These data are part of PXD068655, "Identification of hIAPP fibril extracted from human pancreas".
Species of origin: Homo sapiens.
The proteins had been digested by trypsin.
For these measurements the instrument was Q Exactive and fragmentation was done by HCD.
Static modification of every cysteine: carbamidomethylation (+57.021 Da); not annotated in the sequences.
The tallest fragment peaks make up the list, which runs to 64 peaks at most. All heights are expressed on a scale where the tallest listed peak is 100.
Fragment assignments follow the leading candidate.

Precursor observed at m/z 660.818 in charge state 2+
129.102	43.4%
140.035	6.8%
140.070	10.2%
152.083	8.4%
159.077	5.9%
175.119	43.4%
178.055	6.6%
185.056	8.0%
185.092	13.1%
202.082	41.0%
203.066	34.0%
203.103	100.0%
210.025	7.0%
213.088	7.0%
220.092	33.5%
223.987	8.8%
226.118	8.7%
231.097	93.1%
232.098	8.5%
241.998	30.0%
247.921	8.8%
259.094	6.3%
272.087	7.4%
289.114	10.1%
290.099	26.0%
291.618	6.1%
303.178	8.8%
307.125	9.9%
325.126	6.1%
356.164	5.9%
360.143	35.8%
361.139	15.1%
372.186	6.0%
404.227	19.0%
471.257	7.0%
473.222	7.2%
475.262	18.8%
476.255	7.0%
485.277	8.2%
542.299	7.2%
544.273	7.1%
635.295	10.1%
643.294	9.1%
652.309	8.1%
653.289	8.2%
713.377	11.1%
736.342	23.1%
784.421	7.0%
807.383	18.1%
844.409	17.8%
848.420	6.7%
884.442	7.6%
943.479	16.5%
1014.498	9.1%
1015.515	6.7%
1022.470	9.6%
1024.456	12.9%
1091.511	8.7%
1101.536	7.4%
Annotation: 220.092 (y2 +NS); 307.125 (y3 +S); 848.420 (y8); 231.097 (b2 +TE); 360.143 (b3 +E); 473.222 (b4 +L); 844.409 (b7 +NKE); 943.479 (b8 +V); 1014.498 (b9 +A); 1101.536 (b10 +S); 202.082 (y2-H2O); 203.066 (y2-NH3); 289.114 (y3-H2O); 290.099 (y3-NH3); 361.139 (y4-NH3); 213.088 (b2-H2O); 203.103 (a2); 652.309 (prec-NH3^2); 159.077 (int. AS); 259.094 (int. EE); 372.186 (int. NKE); 471.257 (int. NKEV)
What it could be:
1) TEELNKEVASNS	99%
Modifications: none; Molecular formula: C53H89N15O24; Calculated monoisotopic mass: 1319.6205 Da; Intensity explained: 53%; Species: Homo sapiens; Cleavage: one end was not made by the enzyme